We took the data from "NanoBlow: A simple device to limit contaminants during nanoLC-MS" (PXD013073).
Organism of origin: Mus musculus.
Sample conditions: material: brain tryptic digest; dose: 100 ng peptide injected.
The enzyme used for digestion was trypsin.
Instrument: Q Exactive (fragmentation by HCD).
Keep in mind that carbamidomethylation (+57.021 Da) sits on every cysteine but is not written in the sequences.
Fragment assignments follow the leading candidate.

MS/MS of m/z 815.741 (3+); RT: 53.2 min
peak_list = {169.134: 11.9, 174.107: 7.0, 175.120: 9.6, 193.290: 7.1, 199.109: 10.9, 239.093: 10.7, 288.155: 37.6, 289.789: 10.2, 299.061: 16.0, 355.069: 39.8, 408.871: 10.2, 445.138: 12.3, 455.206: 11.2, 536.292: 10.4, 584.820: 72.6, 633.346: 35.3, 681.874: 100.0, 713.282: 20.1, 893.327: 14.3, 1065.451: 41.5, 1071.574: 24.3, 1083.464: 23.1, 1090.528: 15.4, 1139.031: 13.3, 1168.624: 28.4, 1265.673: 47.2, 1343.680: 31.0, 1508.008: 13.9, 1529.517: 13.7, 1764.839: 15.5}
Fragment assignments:
175.12 y1
288.16 int(LSS)
455.21 b9 2+
536.29 y11 2+
584.82 y12 2+
633.35 y13 2+
681.87 y14 2+
713.28 b7
1065.45 b11-H2O
1071.57 y11
1083.46 b11
1168.62 y12
1265.67 y13
Match: HNESSTGPVSSPPPPGGPLTLSSSR - fairly high
PTMs: none
Elemental formula: C103H165N31O38
Intensity explained: 65%
Source protein: Disheveled-associated activator of morphogenesis 2 (Daam2, Q80U19)
Residues: 511-535
Precursor neutral mass: 2444.201 Da
Residues the ladder does not order: H1-G7, P8-V9, P15-S24